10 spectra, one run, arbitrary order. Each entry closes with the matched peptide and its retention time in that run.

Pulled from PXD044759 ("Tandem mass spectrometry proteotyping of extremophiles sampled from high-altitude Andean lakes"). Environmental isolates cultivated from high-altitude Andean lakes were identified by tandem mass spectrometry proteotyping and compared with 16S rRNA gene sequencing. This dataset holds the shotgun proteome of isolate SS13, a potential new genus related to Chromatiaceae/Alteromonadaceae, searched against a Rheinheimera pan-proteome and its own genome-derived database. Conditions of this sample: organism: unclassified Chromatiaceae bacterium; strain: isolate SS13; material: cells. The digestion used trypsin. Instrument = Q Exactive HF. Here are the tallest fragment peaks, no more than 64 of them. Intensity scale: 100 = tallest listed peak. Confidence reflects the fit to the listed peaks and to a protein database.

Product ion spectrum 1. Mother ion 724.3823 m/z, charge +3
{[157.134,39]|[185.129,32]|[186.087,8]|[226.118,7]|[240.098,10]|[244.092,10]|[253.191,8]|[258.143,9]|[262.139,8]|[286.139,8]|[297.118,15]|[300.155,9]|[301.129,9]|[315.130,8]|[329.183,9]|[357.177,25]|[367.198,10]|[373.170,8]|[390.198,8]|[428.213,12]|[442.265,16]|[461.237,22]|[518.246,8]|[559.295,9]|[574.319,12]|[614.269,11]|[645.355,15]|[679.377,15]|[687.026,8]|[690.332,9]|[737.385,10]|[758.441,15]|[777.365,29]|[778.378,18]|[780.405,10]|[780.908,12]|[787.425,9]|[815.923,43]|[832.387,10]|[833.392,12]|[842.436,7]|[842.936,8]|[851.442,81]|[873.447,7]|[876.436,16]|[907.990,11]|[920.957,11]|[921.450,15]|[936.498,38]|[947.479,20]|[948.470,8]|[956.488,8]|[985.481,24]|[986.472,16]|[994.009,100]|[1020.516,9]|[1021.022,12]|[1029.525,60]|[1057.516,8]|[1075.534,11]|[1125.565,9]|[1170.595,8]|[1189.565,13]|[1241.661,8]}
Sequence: IADGLAASDRAEKDLALAQDK (almost certain, 99%)
Peaks accounted for:
y19 2+ 994.009
y16 2+ 851.442
y20 2+ 1029.525
y15 2+ 815.923
a2 157.134
y18 2+ 936.498
b2 185.129
b4 357.177
y4 461.237
y6 645.355
y7 758.441
y12 2+ 679.377
internal LAQD 428.213
y20-NH3 2+ 1021.022
y5 574.319
y14 2+ iso1 780.908
y17 2+ 907.990
internal QD 244.092
y14 2+ 780.405
b3 300.155
a4 329.183
internal EK 258.143
y20-H2O 2+ 1020.516
y16-NH3 2+ 842.936
y3-NH3 373.170
y3 390.198
internal DGL 286.139
internal AQD 315.130
y2 262.139
y16-H2O 2+ 842.436
tR = 12.7 min

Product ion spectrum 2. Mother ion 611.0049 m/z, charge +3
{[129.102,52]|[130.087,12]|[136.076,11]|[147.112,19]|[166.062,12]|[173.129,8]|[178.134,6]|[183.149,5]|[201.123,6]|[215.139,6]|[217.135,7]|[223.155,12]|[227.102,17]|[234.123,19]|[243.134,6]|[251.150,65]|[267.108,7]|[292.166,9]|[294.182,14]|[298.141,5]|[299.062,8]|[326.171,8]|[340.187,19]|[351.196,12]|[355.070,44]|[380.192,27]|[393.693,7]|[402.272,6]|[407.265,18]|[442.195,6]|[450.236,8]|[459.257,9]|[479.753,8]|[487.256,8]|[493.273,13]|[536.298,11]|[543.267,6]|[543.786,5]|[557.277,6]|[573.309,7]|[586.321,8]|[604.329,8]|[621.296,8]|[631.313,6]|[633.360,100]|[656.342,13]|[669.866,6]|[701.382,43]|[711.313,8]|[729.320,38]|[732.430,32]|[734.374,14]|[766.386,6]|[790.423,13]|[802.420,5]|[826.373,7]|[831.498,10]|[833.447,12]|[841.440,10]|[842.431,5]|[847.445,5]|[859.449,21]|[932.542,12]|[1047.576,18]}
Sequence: LHEIYKDTVVPELFK (almost certain, 99%)
Peaks accounted for:
y5 633.360
b2 251.150
y1-H2O 129.102
y6 732.430
b3 380.192
y14 2+ 859.449
internal PEL 340.187
y1 147.112
y9 1047.576
y3 407.265
internal PE 227.102
y2 294.182
b4 493.273
b5 656.342
y8 932.542
a2 223.155
y1-NH3 130.087
y4 536.298
Imm-Y 136.076
y7 831.498
internal YK 292.166
internal PELF 487.256
internal VPE 326.171
b7 2+ 450.236
internal TV-CO 173.129
y14 3+ 573.309
internal HE 267.108
y11 2+ 669.866
internal TV 201.123
internal EI-CO 215.139
internal EI 243.134
tR = 14.9 min

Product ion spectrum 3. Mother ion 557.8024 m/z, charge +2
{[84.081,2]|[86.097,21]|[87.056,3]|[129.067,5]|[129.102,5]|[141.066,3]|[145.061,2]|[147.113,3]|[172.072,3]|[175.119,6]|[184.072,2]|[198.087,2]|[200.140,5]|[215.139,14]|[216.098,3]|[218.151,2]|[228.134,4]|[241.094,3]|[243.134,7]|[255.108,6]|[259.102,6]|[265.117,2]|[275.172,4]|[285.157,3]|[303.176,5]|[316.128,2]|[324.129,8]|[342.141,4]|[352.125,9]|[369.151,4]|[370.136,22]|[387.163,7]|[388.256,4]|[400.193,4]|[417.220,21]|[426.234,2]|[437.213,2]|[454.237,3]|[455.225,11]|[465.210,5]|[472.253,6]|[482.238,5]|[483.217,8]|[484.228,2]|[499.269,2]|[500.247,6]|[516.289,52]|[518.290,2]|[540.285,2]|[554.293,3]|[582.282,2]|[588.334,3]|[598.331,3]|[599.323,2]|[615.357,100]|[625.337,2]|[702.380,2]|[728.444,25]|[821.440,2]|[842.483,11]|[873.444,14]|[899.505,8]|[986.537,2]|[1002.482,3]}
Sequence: AGSGNIVVNQR (almost certain, 99%)
Peaks accounted for:
y5 615.357
y4 516.289
y6 728.444
b5-NH3 370.136
Imm-L/I 86.097
y3 417.220
y7 842.483
y8 899.505
b6-NH3 483.217
b5 387.163
internal SGN 259.102
y1 175.119
a6 472.253
b6 500.247
b4-H2O 255.108
internal NI-CO 200.140
b2 129.067
y2 303.176
b6-H2O 482.238
y3-NH3 400.193
b5-H2O 369.151
internal NI 228.134
Imm-N 87.056
b3 216.098
internal GN 172.072
internal GNI 285.157
internal SGN-H2O 241.094
y5-NH3 598.331
internal GS 145.061
b3-H2O 198.087
b7-NH3 582.282
internal GSGN 316.128
y9 986.537
Probable co-eluting peptide: LEGNNAELGAK, 2+, precursor 558.29. Ions: y1 147.113, y2 218.151, b2 243.134, y3 275.172, y4 388.256, y6 588.334, y7 702.380, y9 873.444, y10 1002.482
tR = 9.3 min

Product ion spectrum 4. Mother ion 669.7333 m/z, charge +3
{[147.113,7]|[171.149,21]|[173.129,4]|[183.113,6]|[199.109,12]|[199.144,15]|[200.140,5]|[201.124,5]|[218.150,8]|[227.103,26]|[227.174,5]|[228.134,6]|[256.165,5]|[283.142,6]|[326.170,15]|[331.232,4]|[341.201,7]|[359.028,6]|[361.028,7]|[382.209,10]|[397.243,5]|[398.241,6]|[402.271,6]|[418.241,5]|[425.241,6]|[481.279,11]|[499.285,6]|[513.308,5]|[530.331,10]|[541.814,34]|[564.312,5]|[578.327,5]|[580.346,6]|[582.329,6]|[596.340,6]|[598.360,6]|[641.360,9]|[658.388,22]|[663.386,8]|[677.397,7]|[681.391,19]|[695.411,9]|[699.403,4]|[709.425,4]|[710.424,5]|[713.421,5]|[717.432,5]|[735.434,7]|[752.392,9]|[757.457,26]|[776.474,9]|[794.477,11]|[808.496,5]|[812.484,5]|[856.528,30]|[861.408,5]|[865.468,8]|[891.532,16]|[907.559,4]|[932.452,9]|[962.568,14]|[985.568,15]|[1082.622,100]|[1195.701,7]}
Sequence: VVGAATVTLLPEVVQQALAK (almost certain, 99%)
Peaks accounted for:
y10 1082.622
y10 2+ 541.814
y8 856.528
y7 757.457
internal PE 227.103
y6 658.388
a2 171.149
b8-H2O 681.391
b2 199.144
y9 985.568
internal PEV 326.170
internal PE-CO 199.109
b6-H2O 481.279
b9-H2O 794.477
y5 530.331
y6-NH3 641.360
y2 218.150
y1 147.113
y11 1195.701
y4 402.271
internal PEVV 425.241
b7 598.360
internal VQ 228.134
b5 398.241
b7-H2O 580.346
b6 499.285
y5-NH3 513.308
b3 256.165
y2-H2O 200.140
b9 812.484
y2-NH3 201.124
internal LL 227.174
b8 699.403
y3 331.232
b10-H2O 907.559
tR = 20.9 min

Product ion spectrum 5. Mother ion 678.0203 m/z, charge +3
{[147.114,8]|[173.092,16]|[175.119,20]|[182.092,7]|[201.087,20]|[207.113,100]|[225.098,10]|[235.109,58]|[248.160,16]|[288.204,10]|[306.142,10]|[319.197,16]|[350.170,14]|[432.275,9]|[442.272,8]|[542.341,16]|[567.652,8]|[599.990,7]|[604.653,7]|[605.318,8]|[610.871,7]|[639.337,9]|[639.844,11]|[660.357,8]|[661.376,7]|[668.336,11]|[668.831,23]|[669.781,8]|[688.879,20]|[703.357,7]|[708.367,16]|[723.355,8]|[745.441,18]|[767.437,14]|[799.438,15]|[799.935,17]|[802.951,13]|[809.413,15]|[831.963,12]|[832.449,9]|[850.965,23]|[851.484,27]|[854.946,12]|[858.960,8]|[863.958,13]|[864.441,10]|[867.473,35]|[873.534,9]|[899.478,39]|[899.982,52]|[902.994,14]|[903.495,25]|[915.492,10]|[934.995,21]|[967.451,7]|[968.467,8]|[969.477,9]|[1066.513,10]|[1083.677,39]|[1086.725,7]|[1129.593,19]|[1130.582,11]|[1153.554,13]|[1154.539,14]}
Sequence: YAAEM(+15.99)ETHPLKAEIIATK (almost certain, 99%)
Peaks accounted for:
a2 207.113
b2 235.109
y16 2+ iso1 899.982
y10 1083.677
y16 2+ 899.478
y16-CH4SO 2+ 867.473
y17-CH4SO 2+ iso1 903.495
y17 2+ 934.995
y7 745.441
y14 2+ iso1 799.935
y3 319.197
y10 2+ 542.341
y2 248.160
y14 2+ 799.438
y17-CH4SO 2+ 902.994
y14-CH4SO 2+ 767.437
y15 2+ 863.958
y15-H2O 2+ 854.946
b3 306.142
y4 432.275
y8 873.534
y1 147.114
y11 2+ 610.871
tR = 11.2 min

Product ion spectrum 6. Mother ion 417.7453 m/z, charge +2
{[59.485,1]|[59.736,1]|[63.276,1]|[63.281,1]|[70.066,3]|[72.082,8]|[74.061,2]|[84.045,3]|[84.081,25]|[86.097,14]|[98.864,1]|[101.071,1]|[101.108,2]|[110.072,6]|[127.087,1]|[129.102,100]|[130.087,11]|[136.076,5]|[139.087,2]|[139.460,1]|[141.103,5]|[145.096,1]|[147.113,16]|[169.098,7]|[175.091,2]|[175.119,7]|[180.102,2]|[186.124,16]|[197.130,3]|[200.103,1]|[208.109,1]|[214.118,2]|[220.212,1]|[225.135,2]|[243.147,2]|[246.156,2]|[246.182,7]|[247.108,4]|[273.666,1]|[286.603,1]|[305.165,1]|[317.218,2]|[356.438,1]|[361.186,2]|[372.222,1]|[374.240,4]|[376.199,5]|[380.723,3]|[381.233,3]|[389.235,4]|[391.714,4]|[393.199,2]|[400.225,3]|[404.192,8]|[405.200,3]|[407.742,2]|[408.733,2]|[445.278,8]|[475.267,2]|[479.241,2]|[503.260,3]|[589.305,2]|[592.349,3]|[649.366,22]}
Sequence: GKGFAGAVK (almost certain, 99%)
Peaks accounted for:
y1-H2O 129.102
Imm-K-NH3 84.081
y7 649.366
y1 147.113
b2 186.124
y1-NH3 130.087
Imm-V 72.082
y5 445.278
b2-NH3 169.098
y2 246.182
y8 2+ 389.235
y4 374.240
y6 592.349
y8-NH3 2+ 380.723
b3-H2O 225.135
b3 243.147
y3 317.218
b7 589.305
Imm-K 101.108
internal AGA 200.103
tR = 8.0 min

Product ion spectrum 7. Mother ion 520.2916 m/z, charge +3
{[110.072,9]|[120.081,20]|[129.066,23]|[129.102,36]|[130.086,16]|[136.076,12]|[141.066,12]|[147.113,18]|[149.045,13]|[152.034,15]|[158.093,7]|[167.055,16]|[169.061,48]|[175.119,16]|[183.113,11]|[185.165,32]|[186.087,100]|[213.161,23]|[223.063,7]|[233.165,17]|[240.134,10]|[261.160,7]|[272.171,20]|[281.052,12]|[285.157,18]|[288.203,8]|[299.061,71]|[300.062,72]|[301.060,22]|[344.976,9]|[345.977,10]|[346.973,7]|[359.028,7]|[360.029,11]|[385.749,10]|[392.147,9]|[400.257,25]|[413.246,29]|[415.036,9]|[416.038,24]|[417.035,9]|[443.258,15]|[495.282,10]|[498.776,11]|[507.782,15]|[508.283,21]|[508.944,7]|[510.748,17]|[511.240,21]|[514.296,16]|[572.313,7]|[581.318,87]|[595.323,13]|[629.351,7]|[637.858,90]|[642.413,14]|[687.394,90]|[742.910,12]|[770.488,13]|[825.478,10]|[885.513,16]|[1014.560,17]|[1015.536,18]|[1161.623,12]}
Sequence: GQVLFEDKKNPGVK (highly likely, 90%) or GQVIFEDKKNPGVK (less likely, 5%)
Peaks accounted for, assuming the first:
b2 186.087
y11 2+ 637.858
y12 2+ 687.394
y10 2+ 581.318
b2-NH3 169.061
y1-H2O 129.102
internal VL-CO 185.165
y4 400.257
internal VL 213.161
Imm-F 120.081
b3 285.157
y1 147.113
y9 1014.560
internal LF-CO 233.165
y1-NH3 130.086
y5 514.296
y8 885.513
y9 2+ 507.782
y8 2+ 443.258
y7 770.488
y13-NH3 2+ 742.910
y10 1161.623
y9-H2O 2+ 498.776
y7 2+ 385.749
internal FED 392.147
internal LF 261.160
a2 158.093
y10-H2O 2+ 572.313
y11-NH3 2+ 629.351
tR = 9.4 min

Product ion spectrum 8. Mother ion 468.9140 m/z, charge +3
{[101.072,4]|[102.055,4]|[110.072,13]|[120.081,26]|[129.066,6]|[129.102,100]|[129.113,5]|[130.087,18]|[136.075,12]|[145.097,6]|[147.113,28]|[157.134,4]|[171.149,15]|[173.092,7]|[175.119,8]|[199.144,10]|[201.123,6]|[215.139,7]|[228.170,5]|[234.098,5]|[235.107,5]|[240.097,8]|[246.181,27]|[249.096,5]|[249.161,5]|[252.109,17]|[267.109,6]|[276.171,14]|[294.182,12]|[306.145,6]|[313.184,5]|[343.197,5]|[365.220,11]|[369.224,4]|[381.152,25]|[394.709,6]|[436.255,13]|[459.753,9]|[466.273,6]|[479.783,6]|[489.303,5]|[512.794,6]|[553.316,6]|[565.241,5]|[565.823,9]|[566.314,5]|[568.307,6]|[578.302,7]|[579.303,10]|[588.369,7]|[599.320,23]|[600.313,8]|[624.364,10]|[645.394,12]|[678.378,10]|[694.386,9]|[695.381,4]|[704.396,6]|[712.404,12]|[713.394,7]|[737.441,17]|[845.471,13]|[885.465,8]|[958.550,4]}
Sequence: GGHEPSKLYAAFK (almost certain, 99%)
Peaks accounted for:
y1-H2O 129.102
y1 147.113
Imm-F 120.081
b4 381.152
y5 599.320
y1-NH3 130.087
b3 252.109
y2-H2O 276.171
Imm-H 110.072
y4 436.255
y6 712.404
Imm-Y 136.075
y2 294.182
y3 365.220
b8-H2O 2+ 394.709
y10-H2O 2+ 568.307
internal YAA 306.145
y9 2+ 512.794
b3-H2O 234.098
b6 565.241
Imm-E 102.055
y6-NH3 695.381
tR = 10.6 min

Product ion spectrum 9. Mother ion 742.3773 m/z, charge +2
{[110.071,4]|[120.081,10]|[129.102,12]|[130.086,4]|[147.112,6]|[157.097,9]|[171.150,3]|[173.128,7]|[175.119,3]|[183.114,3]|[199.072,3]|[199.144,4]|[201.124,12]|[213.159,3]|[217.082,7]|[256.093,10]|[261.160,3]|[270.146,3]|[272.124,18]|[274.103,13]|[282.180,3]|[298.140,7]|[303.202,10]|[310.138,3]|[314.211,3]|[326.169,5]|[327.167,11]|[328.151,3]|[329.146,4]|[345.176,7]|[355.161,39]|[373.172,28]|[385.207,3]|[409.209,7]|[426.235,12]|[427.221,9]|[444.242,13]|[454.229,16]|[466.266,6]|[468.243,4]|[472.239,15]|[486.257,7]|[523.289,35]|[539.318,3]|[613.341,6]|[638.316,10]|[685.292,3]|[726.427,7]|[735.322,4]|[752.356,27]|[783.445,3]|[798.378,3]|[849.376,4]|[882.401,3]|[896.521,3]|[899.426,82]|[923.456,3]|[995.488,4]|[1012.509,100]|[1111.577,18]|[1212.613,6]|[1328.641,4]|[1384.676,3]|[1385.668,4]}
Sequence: VGDTVIFNDGYGVK (almost certain, 99%)
Peaks accounted for:
y9 1012.509
y8 899.426
b4-H2O 355.161
y5 523.289
b4 373.172
y7 752.356
y10 1111.577
b3 272.124
b5-H2O 454.229
b5 472.239
internal GDT 274.103
a5 444.242
a2 129.102
internal TV 201.124
y3 303.202
y6 638.316
internal GDT-H2O 256.093
Imm-F 120.081
b2 157.097
a4 345.176
internal TV-CO 173.128
internal DT 217.082
y4 466.266
y1 147.112
y9-NH3 995.488
y1-NH3 130.086
y13 iso1 1385.668
internal VI 213.159
internal TV-H2O 183.114
y13 1384.676
internal DT-H2O 199.072
y8-NH3 882.401
internal IF 261.160
tR = 15.5 min

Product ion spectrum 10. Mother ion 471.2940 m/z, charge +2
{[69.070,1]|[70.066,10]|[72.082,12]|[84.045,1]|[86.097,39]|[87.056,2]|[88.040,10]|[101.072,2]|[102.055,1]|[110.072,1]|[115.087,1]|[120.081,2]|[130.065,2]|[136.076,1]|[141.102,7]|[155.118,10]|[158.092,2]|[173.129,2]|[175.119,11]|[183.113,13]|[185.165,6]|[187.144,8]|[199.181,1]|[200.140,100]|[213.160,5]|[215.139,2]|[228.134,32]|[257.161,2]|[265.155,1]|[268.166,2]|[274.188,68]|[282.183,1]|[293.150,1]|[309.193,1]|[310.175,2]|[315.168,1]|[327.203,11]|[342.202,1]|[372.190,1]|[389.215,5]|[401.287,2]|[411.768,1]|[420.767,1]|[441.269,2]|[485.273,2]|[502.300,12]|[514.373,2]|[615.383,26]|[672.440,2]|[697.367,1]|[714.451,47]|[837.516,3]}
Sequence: QVVLLDVR (almost certain, 99%)
Peaks accounted for:
a2 200.140
y2 274.188
y6 714.451
Imm-L/I 86.097
b2 228.134
y5 615.383
y4 502.300
Imm-V 72.082
b3 327.203
y1 175.119
Imm-D 88.040
internal VL-CO 185.165
y3 389.215
internal VL 213.160
y2-NH3 257.161
internal VLLD 441.269
b3-NH3 310.175
a1 101.072
y4-NH3 485.273
y1-NH3 158.092
b3-H2O 309.193
y3-NH3 372.190
internal LLD 342.202
Imm-Q-NH3 84.045
tR = 15.9 min